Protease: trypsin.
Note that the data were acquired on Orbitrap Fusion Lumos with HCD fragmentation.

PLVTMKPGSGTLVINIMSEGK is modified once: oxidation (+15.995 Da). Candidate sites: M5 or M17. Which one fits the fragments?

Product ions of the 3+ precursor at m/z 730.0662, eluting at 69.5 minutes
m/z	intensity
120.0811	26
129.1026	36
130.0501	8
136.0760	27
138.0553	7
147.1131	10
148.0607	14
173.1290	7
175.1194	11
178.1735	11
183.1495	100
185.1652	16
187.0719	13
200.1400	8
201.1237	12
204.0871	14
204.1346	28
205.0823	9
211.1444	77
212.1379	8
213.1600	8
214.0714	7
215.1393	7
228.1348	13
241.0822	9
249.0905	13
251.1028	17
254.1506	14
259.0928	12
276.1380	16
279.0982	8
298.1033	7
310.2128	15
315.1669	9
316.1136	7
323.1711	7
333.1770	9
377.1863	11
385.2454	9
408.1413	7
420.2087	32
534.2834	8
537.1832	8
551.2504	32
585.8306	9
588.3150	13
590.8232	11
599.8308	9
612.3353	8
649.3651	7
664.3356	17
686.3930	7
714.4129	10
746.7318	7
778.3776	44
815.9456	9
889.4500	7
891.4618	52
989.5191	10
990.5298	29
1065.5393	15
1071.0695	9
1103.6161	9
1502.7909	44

y7 at 778.3776, y8 at 891.4618 and y15 at 1502.7909 can be matched with the modification on M5, but not with it on M17. The site is M5, and the peptide is written PLVTM[Oxidation]KPGSGTLVINIMSEGK.

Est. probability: 99%
Fragment matches:
129.1026  y1-H2O
147.1131  y1
173.1290  internal VT-CO
183.1495  a2
185.1652  internal LV-CO
187.0719  internal EG
200.1400  internal IN-CO
201.1237  internal VT
204.1346  y2
211.1444  b2
213.1600  internal LV
215.1393  internal TL
228.1348  internal IN
249.0905  internal TM[Oxidation]
276.1380  internal M[Oxidation]K
310.2128  b3
315.1669  y3-H2O
333.1770  y3
377.1863  internal TM[Oxidation]K
420.2087  y4
534.2834  b11-H2O 2+
551.2504  y5
590.8232  b12-H2O 2+
599.8308  b12 2+
649.3651  b13 2+
664.3356  y6
686.3930  b6
778.3776  y7
815.9456  y16 2+
891.4618  y8
989.5191  y19 2+
990.5298  y9
1103.6161  y10
1502.7909  y15